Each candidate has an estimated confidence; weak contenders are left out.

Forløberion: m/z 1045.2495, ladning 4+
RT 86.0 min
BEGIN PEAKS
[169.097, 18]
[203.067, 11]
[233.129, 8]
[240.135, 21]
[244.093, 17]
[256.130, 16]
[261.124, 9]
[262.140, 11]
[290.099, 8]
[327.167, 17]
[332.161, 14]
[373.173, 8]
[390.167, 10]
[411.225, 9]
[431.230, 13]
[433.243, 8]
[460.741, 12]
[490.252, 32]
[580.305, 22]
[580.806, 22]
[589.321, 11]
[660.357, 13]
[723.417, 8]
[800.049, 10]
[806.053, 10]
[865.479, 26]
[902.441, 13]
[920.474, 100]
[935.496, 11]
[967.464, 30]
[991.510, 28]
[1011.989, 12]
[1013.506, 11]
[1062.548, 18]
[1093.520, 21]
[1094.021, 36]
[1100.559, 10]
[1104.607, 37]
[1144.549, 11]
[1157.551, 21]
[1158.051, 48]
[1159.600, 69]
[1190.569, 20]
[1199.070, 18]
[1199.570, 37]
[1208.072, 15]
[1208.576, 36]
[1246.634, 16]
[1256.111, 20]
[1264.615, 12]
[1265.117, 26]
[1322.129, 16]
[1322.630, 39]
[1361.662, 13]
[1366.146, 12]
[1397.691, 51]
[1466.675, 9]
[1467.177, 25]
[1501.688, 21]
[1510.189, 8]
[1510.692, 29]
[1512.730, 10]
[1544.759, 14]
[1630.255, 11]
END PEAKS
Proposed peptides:
* GGELPLRPDFFGPSQEHSAYQTIDSSDSPAAPYAVVEDK (99%)
PTMs: none
Elemental formula: C185H273N47O64
Theoretical neutral mass: 4176.9552 Da
Backbone bonds with an ion: 19 of 38
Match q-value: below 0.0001
From protein: Angiotensin II, type I receptor-associated protein (Agtrap, G3IHM6)
Protein positions: 114-152
Protein's organism: Cricetulus griseus
Neutral mass: 4176.969 Da
Residues whose order the peaks leave open: G1-E3, L4-R7, P8-D9, F10-A19, P32-Y33, V36-E37, D38-K39
Assignments:
262.140	y2
490.252	y4
589.321	y5
660.357	y6
920.474	y8
460.741	y8^2+
991.510	y9
1062.548	y10
1159.600	y11
580.305	y11^2+
1246.634	y12
1361.662	y13
244.093	b3
723.417	b7
935.496	b9
1011.989	b19^2+
1093.520	b20^2+
1157.551	b21^2+
1208.072	b22^2+
1264.615	b23^2+
1322.129	b24^2+
1466.675	b27^2+
1510.189	b28^2+
373.173	y3-18
967.464	b18-18^2+
1199.070	b22-18^2+
1199.570	b22-17^2+
1256.111	b23-17^2+
1501.688	b28-17^2+
169.097	internal PA
203.067	internal DS
233.129	internal PY-28
240.135	internal PAA
256.130	internal SPA
261.124	internal PY
290.099	internal DSS
327.167	internal SPAA
332.161	internal APY
431.230	internal PYAV
433.243	internal YAVV
580.806	y11^2+ isotope
1094.021	b20^2+ isotope
1158.051	b21^2+ isotope
1208.576	b22^2+ isotope
1265.117	b23^2+ isotope
1322.630	b24^2+ isotope
1467.177	b27^2+ isotope

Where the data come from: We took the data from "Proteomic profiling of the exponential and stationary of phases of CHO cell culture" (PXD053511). Sample species: Cricetulus griseus. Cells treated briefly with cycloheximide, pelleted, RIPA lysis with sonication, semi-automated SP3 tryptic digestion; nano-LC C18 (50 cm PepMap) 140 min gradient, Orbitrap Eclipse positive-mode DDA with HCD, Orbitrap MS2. The protease used was trypsin. Instrument used: Orbitrap Eclipse. Fragmentation used: HCD.